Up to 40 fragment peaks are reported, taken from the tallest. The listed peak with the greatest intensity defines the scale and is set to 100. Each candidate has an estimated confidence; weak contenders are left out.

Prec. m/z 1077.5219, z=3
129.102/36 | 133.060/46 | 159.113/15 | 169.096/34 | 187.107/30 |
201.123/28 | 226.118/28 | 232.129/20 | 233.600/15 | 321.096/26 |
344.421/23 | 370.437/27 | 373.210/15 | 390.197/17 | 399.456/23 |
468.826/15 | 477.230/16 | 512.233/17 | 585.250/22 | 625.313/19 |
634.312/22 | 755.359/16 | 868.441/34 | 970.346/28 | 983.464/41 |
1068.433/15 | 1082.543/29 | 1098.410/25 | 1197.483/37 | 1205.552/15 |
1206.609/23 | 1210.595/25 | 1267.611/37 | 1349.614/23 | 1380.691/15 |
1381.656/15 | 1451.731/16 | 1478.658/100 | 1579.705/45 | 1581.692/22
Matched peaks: y11 = 1478.658, y12 = 1579.705, b9 = 983.464, b12 = 1267.611, y8 = 1197.483, y1-18 = 129.102, b8 = 868.441, internal-PA = 169.096, b10 = 1082.543, internal-TV = 201.123, b2-18 = 226.118, y6 = 970.346, b11 = 1210.595, y7 = 1098.410, b12^2 = 634.312, b5 = 585.250, b12-18^2 = 625.313, y3 = 390.197, internal-PEDAV = 512.233, b14 = 1451.731, b7 = 755.359, b13 = 1380.691, internal-ATVT = 373.210
First choice: DKPEDAVLDVQGIATVTPAIVQAC(gsh)TQDK
Confidence: probable
Formula: C135H224N36O51S2; Calculated mass: 3229.5483 Da; Intensity explained: 65%; Cleavages seen: 15 of 27; Protein match: Acid stress chaperone HdeA (hdeA, P0AET0); Protein positions: 64-91

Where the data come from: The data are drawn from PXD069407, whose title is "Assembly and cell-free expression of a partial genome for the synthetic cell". Experimental condition: material: cell-free expression reaction (PURE system); time: 16 h at 37 °C; extract: tryptic digest. Enzyme used for proteolysis: trypsin. Analysis was carried out on Q Exactive.